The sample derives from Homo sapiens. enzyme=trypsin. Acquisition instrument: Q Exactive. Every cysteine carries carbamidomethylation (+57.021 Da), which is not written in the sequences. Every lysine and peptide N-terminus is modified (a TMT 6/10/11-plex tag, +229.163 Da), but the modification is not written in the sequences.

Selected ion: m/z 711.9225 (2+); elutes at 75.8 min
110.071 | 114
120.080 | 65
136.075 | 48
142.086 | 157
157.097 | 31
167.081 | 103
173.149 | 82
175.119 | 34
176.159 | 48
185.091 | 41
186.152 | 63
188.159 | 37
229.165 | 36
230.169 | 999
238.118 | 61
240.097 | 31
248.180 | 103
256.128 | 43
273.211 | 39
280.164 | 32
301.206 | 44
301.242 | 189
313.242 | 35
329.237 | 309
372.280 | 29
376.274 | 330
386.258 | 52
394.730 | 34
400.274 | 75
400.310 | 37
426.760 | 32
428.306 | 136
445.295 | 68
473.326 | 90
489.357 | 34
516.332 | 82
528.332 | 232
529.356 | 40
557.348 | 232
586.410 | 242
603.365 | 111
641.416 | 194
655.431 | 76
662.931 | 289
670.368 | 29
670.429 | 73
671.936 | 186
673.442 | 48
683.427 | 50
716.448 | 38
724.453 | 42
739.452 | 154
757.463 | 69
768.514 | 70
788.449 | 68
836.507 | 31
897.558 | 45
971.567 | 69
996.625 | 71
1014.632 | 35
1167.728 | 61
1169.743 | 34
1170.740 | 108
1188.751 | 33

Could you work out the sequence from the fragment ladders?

The precursor at m/z 711.9225 with charge 2+ has a neutral mass of 1421.830 Da.

The y ions, taken from the C-terminus, build up from water plus a proton (19.018):
y1 376.274: +357.256 = K(+229.16)
y2 489.357: +113.083 = L/I
y3 586.410: +97.053 = P
Step from the final y ion to the whole peptide (MH+): 836.43 = a stretch that the mass alone does not identify

b series read N-terminus first; origin at a proton (1.007):
b1 329.237: +328.230 = V with the terminal +229.16
b2 428.306: +99.069 = V
b3 557.348: +129.042 = E
b4 670.429: +113.081 = L/I

Across the two ladders, b 670.429 to the complement of y 586.410: 167.01 = S(+79.97)

The matching peptide is VVELS(ph)PLK; 1421.830 Da is its calculated mass. These steps cannot tell L from I.

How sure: 99%
Peak annotations: 376.274: y1, 489.357: y2, 586.410: y3, 329.237: b1, 428.306: b2, 557.348: b3, 670.429: b4, 655.431: y4-H3PO4, 768.514: y5-H3PO4, 897.558: y6-H3PO4, 996.625: y7-H3PO4, 739.452: b5-H3PO4, 836.507: b6-H3PO4, 301.242: a1, 400.310: a2, 529.356: a3, 662.931: p-H3PO4++, 230.169: tag ion